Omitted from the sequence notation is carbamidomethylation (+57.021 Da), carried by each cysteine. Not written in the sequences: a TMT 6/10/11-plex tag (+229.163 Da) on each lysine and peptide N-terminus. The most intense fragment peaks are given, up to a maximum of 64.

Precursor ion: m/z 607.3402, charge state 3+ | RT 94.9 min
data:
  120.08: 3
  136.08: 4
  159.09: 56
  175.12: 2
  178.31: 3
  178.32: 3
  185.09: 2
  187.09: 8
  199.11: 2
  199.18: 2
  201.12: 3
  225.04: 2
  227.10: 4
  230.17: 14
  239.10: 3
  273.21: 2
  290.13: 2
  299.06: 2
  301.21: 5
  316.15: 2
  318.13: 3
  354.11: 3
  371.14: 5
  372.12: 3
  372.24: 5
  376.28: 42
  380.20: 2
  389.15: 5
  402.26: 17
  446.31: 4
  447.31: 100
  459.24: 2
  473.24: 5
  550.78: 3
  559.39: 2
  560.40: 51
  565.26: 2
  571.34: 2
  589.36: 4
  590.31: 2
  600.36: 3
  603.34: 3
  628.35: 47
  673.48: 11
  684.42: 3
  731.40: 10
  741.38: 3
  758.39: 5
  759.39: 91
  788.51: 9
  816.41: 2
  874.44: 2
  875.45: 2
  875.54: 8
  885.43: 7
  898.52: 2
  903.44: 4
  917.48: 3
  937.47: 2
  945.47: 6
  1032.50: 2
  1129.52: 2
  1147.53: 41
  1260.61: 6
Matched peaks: y1+ +K (376.28), y2+ +A (447.31), y3+ +I (560.40), y4+ +L (673.48), y5+ +D (788.51), y6+ +S (875.54), b1+ +A (301.21), b2+ +T (402.26), b4+ +PE (628.35), b5+ +M (759.39), b6+ +W (945.47), b7+ +S (1032.50), b8+ +D (1147.53), b9+ +L (1260.61), b5-H2O+ (741.38), b8-H2O+ (1129.52), a1+ (273.21), a4+ (600.36), a5+ (731.40), a6+ (917.48), int(TP) (199.11), int(PE) (227.10), int(MW-CO) (290.13), int(SDL) (316.15), int(MW) (318.13), int(WSD-H2O) (371.14), int(WSD) (389.15), imm(W) (159.09), intact tag (230.17)
Rank 1: ATPEMWSDLIAK (prob. 99%)
Elemental formula: C77[13C]8H136N16[15N]2O23S
Theoretical neutral mass: 1818.9956 Da
Precursor mass error: +1.8 ppm
Intensity explained: 84%
Bond coverage: 10 of 11
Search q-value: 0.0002
Measured neutral mass: 1818.999 Da

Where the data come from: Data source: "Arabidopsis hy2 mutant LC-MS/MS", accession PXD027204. Biological source: Arabidopsis thaliana. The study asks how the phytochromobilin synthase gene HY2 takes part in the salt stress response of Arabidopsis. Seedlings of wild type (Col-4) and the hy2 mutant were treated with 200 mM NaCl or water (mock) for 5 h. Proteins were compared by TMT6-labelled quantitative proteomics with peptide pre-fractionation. Sample conditions: strain: Col-4; material: seedlings; genotype: wild type; medium: half-strength Murashige and Skoog, 1% sucrose, agar; fraction: 5. The peptides come from proteins digested with trypsin. Acquisition details: instrument Orbitrap Fusion Lumos, fragmentation HCD.